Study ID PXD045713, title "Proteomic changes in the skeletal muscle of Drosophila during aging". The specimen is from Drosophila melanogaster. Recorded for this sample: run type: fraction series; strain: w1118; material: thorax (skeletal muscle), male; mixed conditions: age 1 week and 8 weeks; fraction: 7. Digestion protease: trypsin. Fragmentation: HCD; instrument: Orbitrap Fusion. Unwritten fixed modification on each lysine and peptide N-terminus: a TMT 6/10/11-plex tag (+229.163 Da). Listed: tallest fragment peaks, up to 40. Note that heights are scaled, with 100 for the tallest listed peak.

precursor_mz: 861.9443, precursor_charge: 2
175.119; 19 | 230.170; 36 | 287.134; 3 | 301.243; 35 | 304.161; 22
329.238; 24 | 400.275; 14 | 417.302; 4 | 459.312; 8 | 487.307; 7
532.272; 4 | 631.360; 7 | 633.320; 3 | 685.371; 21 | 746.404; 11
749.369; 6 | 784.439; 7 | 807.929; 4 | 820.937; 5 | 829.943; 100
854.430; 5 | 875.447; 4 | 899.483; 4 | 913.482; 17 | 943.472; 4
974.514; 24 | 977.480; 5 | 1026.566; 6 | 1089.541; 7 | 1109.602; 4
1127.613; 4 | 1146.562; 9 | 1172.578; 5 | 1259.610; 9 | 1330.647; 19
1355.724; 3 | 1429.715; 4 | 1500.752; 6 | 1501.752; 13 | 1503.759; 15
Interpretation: VASM(ox)DVELTVEER, 0.99
Modifications: oxidation on M4
Chemical formula: C69[13C]4H124N17[15N]O27S
Calculated mass: 1721.8709 Da
Explained intensity: 83%
Backbone bonds with an ion: 11 of 12
Precursor neutral mass: 1721.874 Da
Order not fixed by the main ion series: V10-E11
Peak labels: 175.119 is y1, 230.170 is whole tag, 287.134 is y2-NH3, 301.243 is a1, 304.161 is y2, 329.238 is b1, 400.275 is b2, 459.312 is a3, 487.307 is b3, 532.272 is y4, 633.320 is y5, 685.371 is b5-CH4SO, 746.404 is y6, 749.369 is b5, 784.439 is b6-CH4SO, 829.943 is precursor-CH4SO++, 875.447 is y7, 913.482 is b7-CH4SO, 974.514 is y8, 977.480 is b7, 1026.566 is b8-CH4SO, 1089.541 is y9, 1127.613 is b9-CH4SO, 1172.578 is y10-CH4SO, 1259.610 is y11-CH4SO, 1330.647 is y12-CH4SO, 1355.724 is b11-CH4SO